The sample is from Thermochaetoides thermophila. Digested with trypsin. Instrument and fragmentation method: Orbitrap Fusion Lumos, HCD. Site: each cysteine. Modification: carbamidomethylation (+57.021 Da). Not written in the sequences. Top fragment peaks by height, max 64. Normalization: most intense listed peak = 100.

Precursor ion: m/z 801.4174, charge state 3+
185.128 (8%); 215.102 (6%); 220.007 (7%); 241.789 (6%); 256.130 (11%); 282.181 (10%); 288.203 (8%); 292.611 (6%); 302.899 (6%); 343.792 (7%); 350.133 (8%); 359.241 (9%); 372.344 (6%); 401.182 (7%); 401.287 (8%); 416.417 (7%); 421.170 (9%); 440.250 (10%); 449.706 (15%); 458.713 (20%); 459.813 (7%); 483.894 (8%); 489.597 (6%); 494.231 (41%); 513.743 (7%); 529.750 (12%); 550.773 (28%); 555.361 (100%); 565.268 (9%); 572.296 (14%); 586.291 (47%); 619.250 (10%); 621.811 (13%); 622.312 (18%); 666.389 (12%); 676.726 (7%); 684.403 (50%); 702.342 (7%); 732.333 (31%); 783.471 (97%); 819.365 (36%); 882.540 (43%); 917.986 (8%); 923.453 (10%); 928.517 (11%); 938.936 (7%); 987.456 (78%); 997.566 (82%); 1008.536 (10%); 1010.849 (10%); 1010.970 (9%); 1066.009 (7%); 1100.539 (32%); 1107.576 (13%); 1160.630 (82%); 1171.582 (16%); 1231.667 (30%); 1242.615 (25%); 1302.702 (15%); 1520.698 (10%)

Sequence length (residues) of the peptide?
Residues: 22.

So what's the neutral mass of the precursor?
Taking the proton mass 1.00728 off the m/z and then multiplying by 3 gives 2401.230 Da.

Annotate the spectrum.
y2 +LR (288.203); y3 +A (359.241); y5 +PV (555.361); y6 +E (684.403); y7 +V (783.471); y8 +V (882.540); y9 +D (997.566); y10 +Y (1160.630); y11 +A (1231.667); y12 +A (1302.702); b5 (619.250); b6 +I (732.333); b7 +S (819.365); b8++ +P (458.713); b9 +A (987.456); b9++ (494.231); b10 +L (1100.539); b10++ (550.773); b11 +A (1171.582); b11++ (586.291); b12 +A (1242.615); b12++ (621.811); b14 +YD (1520.698); y6-H2O (666.389); b7-H2O++ (401.182); b8-H2O++ (449.706); b9-CH4SO (923.453); b11-CH4SO (1107.576); AL internal (185.128); DV internal (215.102); SPA internal (256.130); PAL internal (282.181); AYD internal (350.133); AAYD internal (421.170); b12++ 13C (622.312)

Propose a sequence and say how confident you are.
{"DRM[+15.9949]AEISPALAAYDVVEPVALR": "99%"}

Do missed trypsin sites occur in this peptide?
Cleavage was missed after R2, for a total of 1.